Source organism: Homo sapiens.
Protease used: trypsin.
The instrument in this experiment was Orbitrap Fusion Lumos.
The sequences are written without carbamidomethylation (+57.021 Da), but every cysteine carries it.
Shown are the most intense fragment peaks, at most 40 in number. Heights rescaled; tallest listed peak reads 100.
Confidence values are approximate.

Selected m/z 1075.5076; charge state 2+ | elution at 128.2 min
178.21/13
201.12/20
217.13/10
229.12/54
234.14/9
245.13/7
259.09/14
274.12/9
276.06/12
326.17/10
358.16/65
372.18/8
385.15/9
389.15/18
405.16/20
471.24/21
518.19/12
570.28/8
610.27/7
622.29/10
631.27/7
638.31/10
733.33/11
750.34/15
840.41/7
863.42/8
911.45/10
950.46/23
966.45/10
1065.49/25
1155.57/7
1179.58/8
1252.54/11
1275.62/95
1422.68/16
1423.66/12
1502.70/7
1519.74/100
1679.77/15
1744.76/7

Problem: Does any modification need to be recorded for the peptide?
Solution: Negative.

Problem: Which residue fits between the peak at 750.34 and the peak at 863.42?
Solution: The two peaks differ by 113.08; this matches leucine or isoleucine (L/I), residue mass 113.08.

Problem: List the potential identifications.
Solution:
  VEELCPFPLDSLQQEMSK, very high, 99%

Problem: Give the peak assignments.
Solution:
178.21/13 [unknown]
201.12/20 [a2]
217.13/10 [PF-CO internal]
229.12/54 [b2]
234.14/9 [y2]
245.13/7 [PF internal]
259.09/14 [EE internal]
274.12/9 [LC internal]
276.06/12 [unknown]
326.17/10 [PLD internal]
358.16/65 [b3]
372.18/8 [EEL internal]
385.15/9 [unknown]
389.15/18 [QEM internal]
405.16/20 [CPF internal]
471.24/21 [b4]
518.19/12 [unknown]
570.28/8 [unknown]
610.27/7 [unknown]
622.29/10 [y5]
631.27/7 [b5]
638.31/10 [y11(2+)]
733.33/11 [y6-NH3]
750.34/15 [y6]
840.41/7 [unknown]
863.42/8 [y7]
911.45/10 [unknown]
950.46/23 [y8]
966.45/10 [unknown]
1065.49/25 [y9]
1155.57/7 [unknown]
1179.58/8 [unknown]
1252.54/11 [unknown]
1275.62/95 [y11]
1422.68/16 [y12]
1423.66/12 [unknown]
1502.70/7 [y13-NH3]
1519.74/100 [y13]
1679.77/15 [y14]
1744.76/7 [unknown]